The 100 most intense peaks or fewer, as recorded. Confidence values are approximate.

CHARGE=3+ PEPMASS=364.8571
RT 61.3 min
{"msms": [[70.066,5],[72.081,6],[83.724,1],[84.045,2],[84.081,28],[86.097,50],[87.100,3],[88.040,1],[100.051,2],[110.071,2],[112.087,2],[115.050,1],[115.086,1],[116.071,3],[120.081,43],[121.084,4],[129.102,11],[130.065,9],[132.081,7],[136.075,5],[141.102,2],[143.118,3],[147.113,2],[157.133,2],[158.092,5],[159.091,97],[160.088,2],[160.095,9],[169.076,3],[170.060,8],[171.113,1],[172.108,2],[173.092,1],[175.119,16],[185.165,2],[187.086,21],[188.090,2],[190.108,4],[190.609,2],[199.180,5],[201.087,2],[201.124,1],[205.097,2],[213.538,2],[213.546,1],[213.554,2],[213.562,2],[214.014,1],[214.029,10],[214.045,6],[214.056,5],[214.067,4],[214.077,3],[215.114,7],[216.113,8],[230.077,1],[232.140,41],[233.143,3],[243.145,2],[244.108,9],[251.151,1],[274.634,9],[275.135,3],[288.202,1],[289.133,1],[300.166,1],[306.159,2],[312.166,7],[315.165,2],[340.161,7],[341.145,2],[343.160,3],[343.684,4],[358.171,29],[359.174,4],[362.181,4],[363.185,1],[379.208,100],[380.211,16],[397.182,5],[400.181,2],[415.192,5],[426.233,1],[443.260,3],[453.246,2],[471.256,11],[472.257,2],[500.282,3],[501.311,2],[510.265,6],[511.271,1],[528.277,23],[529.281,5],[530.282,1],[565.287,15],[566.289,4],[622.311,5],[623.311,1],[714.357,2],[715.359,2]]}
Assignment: KGGDLGWFGR
Estimated confidence: high
Alternative assignments: none
PTMs: none
Elemental formula: C50H73N15O13
Mass error: -1.6 ppm
Protein: Peptidyl-prolyl cis-trans isomerase (CNAG_01839, J9VZF4)
Residues: 133-142
Protein's organism: Cryptococcus neoformans
Residues the ladder does not order: K1-G3
Assignments: 175.119 y1 +R, 232.140 y2 +G, 379.208 y3 +F, 190.108 y3(2+), 565.287 y4 +W, 622.311 y5 +G, 243.145 b3 +KGG, 358.171 b4 +D, 471.256 b5 +L, 528.277 b6 +G, 714.357 b7 +W, 158.092 y1-NH3, 215.114 y2-NH3, 362.181 y3-NH3, 274.634 y4-NH3(2+), 340.161 b4-H2O, 341.145 b4-NH3, 453.246 b5-H2O, 510.265 b6-H2O, 443.260 a5, 500.282 a6, 115.050 internal-GG, 143.118 internal-LG-CO, 171.113 internal-LG, 205.097 internal-FG, 216.113 internal-GW-CO, 230.077 internal-GGD, 244.108 internal-GW, 343.160 internal-GGDL, 84.081 imm. K-NH3, 86.097 imm. L/I, 88.040 imm. D, 112.087 imm. R-NH3, 120.081 imm. F, 159.091 imm. W, 87.100 imm. L/I isotope, 121.084 imm. F isotope, 160.095 imm. W isotope, 190.609 y3(2+) isotope, 233.143 y2 isotope, 275.135 y4-NH3(2+) isotope, 359.174 b4 isotope, 363.185 y3-NH3 isotope, 380.211 y3 isotope, 472.257 b5 isotope, 511.271 b6-H2O isotope, 529.281 b6 isotope, 530.282 b6 2nd isotope, 566.289 y4 isotope, 623.311 y5 isotope, 715.359 b7 isotope

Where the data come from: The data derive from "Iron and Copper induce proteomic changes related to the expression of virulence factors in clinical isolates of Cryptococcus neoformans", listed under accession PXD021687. This sample is of Cryptococcus neoformans VNI origin. Conditions of this sample: strain: clinical isolate 2807 (VNI); material: cytoplasmic protein extract of yeast cells; medium: minimal medium. Digestion was done with trypsin. Instrument | Q Exactive HF.